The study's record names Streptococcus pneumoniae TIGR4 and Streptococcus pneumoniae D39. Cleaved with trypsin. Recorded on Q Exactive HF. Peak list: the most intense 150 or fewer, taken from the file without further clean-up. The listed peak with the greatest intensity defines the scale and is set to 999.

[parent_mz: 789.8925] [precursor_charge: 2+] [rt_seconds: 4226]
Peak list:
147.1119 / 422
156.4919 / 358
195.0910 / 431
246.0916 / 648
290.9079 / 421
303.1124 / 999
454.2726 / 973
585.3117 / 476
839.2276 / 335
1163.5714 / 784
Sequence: MNGLSYSQLMHGLK, probable
Mods: none
Monoisotopic mass: 1577.7694 Da
Matched intensity: 74%
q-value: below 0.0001
Protein match: Large ribosomal subunit protein bL20 (rplT, Q04KW7)
Protein positions: 71-84
Fragment assignments: y_1 = 147.1119 | y_4 = 454.2726 | y_5 = 585.3117 | y_10 = 1163.5714 | b_2 = 246.0916 | b_3 = 303.1124